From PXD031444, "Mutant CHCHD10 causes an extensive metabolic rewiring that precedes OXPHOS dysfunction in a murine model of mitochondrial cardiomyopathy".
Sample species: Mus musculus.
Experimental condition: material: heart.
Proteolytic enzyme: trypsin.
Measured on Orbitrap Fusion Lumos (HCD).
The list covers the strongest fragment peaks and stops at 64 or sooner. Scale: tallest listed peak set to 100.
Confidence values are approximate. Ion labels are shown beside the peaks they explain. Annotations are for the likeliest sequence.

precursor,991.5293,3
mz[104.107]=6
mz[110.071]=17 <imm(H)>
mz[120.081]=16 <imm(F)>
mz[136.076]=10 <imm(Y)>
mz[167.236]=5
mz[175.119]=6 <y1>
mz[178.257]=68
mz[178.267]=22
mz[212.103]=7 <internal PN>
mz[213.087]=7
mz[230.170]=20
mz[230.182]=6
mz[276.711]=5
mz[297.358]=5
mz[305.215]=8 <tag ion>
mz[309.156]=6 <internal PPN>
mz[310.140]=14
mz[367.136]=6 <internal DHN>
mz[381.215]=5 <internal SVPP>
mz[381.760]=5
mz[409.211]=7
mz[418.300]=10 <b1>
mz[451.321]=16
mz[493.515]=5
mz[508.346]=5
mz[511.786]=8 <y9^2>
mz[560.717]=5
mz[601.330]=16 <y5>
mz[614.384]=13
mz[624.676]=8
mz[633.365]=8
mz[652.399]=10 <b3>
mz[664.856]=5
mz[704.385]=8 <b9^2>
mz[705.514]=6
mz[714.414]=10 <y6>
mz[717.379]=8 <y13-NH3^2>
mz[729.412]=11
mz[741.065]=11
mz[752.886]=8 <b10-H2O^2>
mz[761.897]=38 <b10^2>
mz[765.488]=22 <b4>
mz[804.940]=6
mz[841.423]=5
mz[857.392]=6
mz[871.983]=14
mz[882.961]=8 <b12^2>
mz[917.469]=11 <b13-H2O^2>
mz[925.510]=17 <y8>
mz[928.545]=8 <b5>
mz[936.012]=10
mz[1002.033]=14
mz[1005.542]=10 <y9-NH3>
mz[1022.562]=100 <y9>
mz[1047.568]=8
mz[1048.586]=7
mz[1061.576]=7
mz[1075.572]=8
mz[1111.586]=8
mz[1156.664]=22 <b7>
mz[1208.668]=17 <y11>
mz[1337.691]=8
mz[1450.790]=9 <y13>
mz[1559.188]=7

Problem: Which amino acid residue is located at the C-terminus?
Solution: R, that is, arginine.

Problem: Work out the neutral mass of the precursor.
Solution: The value is 2971.566 Da, the product of (m/z − 1.00728) and 3.

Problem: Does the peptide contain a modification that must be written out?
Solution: Yes. Present: a TMTpro tag on the N-terminus.

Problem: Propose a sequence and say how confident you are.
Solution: [TMTpro]-LSFLYLDHNDLESVPPNLPESLR (prob. 99%)

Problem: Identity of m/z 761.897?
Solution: m/z 761.897 is due to b10^2, that is, the first 10 residues (LSFLYLDHND), charge 2+.

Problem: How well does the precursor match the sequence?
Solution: The expected m/z is 991.5278, making the error +1.5 ppm.